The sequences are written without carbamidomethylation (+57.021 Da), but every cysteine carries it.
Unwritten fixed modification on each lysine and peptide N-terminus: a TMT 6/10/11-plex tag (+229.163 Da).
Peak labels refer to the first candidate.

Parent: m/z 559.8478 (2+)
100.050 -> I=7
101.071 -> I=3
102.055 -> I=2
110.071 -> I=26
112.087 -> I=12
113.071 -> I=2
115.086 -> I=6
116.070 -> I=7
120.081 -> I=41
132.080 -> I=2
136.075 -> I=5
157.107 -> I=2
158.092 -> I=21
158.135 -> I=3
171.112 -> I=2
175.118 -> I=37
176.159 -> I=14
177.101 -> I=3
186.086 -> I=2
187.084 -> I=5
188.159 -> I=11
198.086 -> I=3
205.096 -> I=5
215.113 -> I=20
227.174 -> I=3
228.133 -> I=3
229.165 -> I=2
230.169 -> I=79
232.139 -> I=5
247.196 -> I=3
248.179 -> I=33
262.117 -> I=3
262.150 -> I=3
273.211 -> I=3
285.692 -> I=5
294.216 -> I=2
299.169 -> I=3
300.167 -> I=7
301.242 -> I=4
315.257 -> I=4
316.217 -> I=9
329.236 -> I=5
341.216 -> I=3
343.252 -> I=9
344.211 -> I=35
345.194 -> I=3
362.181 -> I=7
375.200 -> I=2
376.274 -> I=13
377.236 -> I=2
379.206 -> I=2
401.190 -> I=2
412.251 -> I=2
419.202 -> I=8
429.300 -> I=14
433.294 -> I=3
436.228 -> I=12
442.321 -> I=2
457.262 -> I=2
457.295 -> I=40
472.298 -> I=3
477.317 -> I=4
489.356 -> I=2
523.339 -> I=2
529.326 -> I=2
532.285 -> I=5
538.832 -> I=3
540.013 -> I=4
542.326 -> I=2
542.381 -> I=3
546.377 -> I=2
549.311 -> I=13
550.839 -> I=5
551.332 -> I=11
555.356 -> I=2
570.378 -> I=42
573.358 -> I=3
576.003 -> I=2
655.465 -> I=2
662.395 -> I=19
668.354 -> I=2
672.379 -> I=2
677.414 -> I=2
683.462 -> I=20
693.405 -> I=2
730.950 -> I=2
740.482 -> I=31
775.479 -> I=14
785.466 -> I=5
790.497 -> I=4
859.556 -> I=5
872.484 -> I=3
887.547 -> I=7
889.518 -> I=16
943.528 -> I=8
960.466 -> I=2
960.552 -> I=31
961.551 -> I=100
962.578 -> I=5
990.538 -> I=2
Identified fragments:
175.12 → y1
232.14 → y2
379.21 → y3
436.23 → y4
549.31 → y5
662.40 → y6
775.48 → y7
344.21 → b1
457.30 → b2
570.38 → b3
683.46 → b4
740.48 → b5
887.55 → b6
157.11 → y1-H2O
158.09 → y1-NH3
215.11 → y2-NH3
362.18 → y3-NH3
419.20 → y4-NH3
532.29 → y5-NH3
316.22 → a1
429.30 → a2
542.38 → a3
655.47 → a4
859.56 → a6
550.84 → prec-H2O²⁺
551.33 → prec-NH3²⁺
171.11 → int(IG)
177.10 → int(GF-CO)
205.10 → int(GF)
227.17 → int(II)
262.12 → int(GFG)
375.20 → int(IGFG)
112.09 → imm R-NH3
120.08 → imm F
230.17 → intact tag
ID: NIIIGFGR - almost certain
Modifications: only the fixed ones
Elemental formula: C49[13C]4H88N13[15N]O12
Calculated monoisotopic mass: 1117.6811 Da
Matched intensity: 56%
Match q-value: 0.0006
Order taken from the database: none

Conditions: Source organism: Nematostella vectensis. Cleaved with trypsin. Mass spectrometer: Q Exactive.